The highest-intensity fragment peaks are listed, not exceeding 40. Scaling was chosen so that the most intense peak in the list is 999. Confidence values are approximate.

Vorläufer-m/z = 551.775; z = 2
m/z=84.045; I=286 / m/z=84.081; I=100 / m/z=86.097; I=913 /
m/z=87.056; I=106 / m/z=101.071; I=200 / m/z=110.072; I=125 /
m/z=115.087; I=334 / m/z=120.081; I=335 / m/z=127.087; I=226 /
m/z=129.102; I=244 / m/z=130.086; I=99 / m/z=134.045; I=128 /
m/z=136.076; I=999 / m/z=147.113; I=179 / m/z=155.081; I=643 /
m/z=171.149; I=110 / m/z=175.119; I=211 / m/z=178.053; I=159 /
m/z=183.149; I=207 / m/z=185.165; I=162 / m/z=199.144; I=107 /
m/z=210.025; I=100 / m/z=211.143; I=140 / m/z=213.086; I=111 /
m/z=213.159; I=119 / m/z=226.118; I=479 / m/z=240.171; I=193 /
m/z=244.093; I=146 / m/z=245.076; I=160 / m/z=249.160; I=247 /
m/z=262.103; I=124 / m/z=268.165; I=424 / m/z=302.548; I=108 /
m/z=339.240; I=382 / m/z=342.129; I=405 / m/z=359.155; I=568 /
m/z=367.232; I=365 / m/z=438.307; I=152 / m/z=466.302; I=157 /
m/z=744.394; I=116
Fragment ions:
- immonium Y, 136.076
- immonium L/I, 86.097
- b(2), 155.081
- y(3), 359.155
- internal PQ, 226.118
- b(3), 268.165
- y(3)-NH3, 342.129
- a(4), 339.240
- b(4), 367.232
- immonium Q-NH3, 84.045
- a(2), 127.087
- internal PI-CO, 183.149
- immonium Q, 101.071
- a(3), 240.171
- internal IV-CO, 185.165
- y(2)-NH3, 245.076
- b(5), 466.302
- a(5), 438.307
- y(2)-H2O, 244.093
- internal PI, 211.143
- y(1), 134.045
- y(2), 262.103
- internal IV, 213.159
- b(7), 744.394
- internal DP, 213.086
- internal VV-CO, 171.149
- internal VV, 199.144
ID: GPIVVYDPQD
Match confidence: very high
Modified residues: none
Elemental formula: C50H75N11O17
Bond coverage: 7 of 9
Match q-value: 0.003
Observed mass: 1101.535 Da
Specificity: one end was not made by the enzyme
Order taken from the database: G1-P2, Y6-D7

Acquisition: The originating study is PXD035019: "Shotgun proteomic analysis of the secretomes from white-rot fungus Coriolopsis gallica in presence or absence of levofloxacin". Origin (species): Coriolopsis gallica. The study tests whether the white-rot fungus Coriolopsis gallica degrades the fluoroquinolone antibiotic levofloxacin and which secreted enzymes may be involved. Secretomes of liquid cultures grown with or without levofloxacin (biological triplicates) were compared by shotgun proteomics. Sample conditions: strain: CLBE55 (BRFM 3473); material: culture supernatant (secretome); medium: M7 medium with 300 µM CuSO4. Protease for the digest: trypsin. Data were collected on Q Exactive HF.